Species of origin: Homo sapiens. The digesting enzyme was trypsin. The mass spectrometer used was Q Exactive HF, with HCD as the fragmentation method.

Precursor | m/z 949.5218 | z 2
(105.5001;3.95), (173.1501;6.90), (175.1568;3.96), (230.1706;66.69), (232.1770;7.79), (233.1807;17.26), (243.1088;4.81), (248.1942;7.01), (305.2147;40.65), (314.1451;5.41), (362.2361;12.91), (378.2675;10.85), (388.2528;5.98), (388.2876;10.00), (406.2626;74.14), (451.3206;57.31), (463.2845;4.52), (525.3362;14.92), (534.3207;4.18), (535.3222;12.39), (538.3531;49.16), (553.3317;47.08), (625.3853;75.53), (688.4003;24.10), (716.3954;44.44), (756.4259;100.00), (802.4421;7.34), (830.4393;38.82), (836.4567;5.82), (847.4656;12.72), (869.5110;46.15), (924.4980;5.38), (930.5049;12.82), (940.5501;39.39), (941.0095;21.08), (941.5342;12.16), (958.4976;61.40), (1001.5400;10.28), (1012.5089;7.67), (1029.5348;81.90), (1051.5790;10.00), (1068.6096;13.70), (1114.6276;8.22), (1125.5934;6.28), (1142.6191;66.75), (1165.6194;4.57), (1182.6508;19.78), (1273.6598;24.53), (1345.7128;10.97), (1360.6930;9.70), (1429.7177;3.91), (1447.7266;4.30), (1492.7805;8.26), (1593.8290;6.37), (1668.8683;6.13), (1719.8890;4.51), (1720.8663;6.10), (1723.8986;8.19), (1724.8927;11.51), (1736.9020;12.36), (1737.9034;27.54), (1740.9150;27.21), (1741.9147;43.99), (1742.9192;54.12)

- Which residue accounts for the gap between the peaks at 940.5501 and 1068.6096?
  The gap comes to 128.0595. The residue that fits is glutamine (Q), residue mass 128.0586.

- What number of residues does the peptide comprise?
  11 amino acid residues.

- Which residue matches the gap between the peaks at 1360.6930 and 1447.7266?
  Observed 87.0336, residue mass 87.0320, matched to serine (S).

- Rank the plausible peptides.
  (tmtpro)-TFYNQAIMSSK(tmtpro)
Confidence: 99%

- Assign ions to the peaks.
  m/z 451.3206: y1
m/z 538.3531: y2
m/z 625.3853: y3
m/z 756.4259: y4
m/z 869.5110: y5
m/z 940.5501: y6
m/z 1068.6096: y7
m/z 1182.6508: y8
m/z 1345.7128: y9
m/z 1492.7805: y10
m/z 406.2626: b1
m/z 553.3317: b2
m/z 716.3954: b3
m/z 830.4393: b4
m/z 958.4976: b5
m/z 1029.5348: b6
m/z 1142.6191: b7
m/z 1273.6598: b8
m/z 1360.6930: b9
m/z 1447.7266: b10
m/z 1051.5790: y7-NH3
m/z 1165.6194: y8-NH3
m/z 535.3222: b2-H2O
m/z 1012.5089: b6-NH3
m/z 1125.5934: b7-NH3
m/z 1429.7177: b10-H2O
m/z 378.2675: a1
m/z 525.3362: a2
m/z 688.4003: a3
m/z 802.4421: a4
m/z 930.5049: a5
m/z 1001.5400: a6
m/z 1114.6276: a7
m/z 941.0095: precursor-NH3++
m/z 243.1088: int NQ
m/z 314.1451: int NQA
m/z 305.2147: intact tag

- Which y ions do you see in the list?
  y1, y2, y3, y4, y5, y6, y7, y8, y9 and y10.